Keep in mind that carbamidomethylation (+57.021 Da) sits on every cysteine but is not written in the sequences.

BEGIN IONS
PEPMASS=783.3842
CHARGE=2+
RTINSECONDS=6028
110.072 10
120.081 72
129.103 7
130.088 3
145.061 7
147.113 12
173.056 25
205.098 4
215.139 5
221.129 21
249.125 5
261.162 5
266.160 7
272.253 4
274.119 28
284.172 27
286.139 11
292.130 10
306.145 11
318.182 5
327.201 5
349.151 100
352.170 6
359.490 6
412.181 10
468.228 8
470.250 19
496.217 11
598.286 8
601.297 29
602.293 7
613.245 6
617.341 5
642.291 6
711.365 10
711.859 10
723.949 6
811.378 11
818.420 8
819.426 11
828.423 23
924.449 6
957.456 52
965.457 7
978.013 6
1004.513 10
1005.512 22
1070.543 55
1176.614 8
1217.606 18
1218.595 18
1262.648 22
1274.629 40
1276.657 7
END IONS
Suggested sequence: (+43.01)-TFGFIENLMWHK (99%)
Theoretical neutral mass: 1564.7497 Da | Explained intensity: 66% | Bonds covered: 10 of 11 | Protein match: Zinc finger protein 865 (ZNF865, P0CJ78) | Organism: Homo sapiens
Matched peaks:
ion	m/z
immonium H	110.072
immonium F	120.081
y1-18	129.103
y1-17	130.088
b1	145.061
y1	147.113
int. FG	205.098
y2-18	266.160
b2-18	274.119
y2	284.172
b2	292.130
int. GFI	318.182
b3	349.151
y3	470.250
b4	496.217
y4	601.297
y11^2+	711.365
y6-17	811.378
y6	828.423
y7	957.456
b8	965.457
y8	1070.543
y9	1217.606
y10	1274.629

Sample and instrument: In terms of species, the sample is from Homo sapiens. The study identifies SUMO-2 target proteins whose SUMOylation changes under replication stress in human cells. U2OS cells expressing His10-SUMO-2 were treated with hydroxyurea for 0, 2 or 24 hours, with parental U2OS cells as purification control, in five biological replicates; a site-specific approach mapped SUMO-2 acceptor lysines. Sample details: strain: U2OS; treatment: hydroxyurea; time: 24 h; extract: His10-SUMO-2 conjugate purification (denaturing). Proteins were proteolysed with trypsin. Tandem mass spectra were obtained by HCD.